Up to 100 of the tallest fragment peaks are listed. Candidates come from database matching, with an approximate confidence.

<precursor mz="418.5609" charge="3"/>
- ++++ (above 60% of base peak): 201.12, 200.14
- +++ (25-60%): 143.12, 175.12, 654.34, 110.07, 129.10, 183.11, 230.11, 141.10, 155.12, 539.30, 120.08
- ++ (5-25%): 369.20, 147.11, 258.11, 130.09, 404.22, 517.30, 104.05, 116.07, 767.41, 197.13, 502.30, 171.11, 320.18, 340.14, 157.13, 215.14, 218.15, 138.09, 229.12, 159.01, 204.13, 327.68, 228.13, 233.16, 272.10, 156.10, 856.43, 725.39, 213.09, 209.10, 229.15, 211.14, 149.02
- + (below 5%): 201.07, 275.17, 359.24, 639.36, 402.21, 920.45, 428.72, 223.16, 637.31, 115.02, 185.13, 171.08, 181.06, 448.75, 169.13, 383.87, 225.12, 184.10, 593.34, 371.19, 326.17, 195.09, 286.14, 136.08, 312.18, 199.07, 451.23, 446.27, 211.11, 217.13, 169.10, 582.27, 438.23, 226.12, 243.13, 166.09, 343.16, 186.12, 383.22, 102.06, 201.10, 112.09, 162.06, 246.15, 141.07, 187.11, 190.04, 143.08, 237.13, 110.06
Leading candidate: not identified
Neutral mass: 1252.661 Da

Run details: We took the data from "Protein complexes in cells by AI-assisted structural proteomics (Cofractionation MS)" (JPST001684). The origin of the sample is Bacillus subtilis subsp. subtilis str. 168. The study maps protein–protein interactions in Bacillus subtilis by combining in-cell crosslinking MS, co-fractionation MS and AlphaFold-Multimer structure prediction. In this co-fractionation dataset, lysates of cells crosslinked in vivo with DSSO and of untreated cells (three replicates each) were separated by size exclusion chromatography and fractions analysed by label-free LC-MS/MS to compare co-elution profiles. The digestion used trypsin. What were the spectra measured on? Q Exactive.